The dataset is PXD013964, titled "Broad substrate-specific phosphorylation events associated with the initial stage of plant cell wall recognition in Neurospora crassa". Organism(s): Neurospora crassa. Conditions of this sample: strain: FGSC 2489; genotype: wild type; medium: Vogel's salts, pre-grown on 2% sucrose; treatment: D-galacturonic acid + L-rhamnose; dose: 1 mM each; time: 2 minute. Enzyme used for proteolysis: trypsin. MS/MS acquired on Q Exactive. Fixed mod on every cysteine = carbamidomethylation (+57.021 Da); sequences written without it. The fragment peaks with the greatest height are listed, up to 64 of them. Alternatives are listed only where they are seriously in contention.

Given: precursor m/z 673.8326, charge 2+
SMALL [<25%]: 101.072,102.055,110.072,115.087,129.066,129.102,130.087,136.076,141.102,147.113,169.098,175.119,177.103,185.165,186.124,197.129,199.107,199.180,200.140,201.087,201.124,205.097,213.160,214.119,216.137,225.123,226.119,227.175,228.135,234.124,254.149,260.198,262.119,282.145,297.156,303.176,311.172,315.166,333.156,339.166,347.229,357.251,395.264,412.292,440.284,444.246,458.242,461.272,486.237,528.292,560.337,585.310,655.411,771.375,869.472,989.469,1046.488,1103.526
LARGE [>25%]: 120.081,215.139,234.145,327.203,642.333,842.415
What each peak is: y(1) +R = 175.119; y(2) +Q = 303.176; y(4) +PQ = 528.292; y(5) +G = 585.310; y(6) +G = 642.333; y(7) +E = 771.375; y(8) +A = 842.415; y(9) +F = 989.469; y(10) +G = 1046.488; y(11) +G = 1103.526; b(2)-18 = 225.123; b(3)-18 = 282.145; b(4)-18 = 339.166; b(5)-18 = 486.237; a(1) = 102.055; a(2) = 215.139; int(IGG) = 228.135; int(GGF) = 262.119; int(GGFA) = 333.156; imm(Q) = 101.072; imm(F) = 120.081
Candidates, best first:
- EIGGFAEGGPQQR as its M+1 isotope (prob. 0.90)
PTMs: none | Chemical formula: C57H88N18O20 | Share of listed intensity explained: 43% | Bond coverage: 10 of 12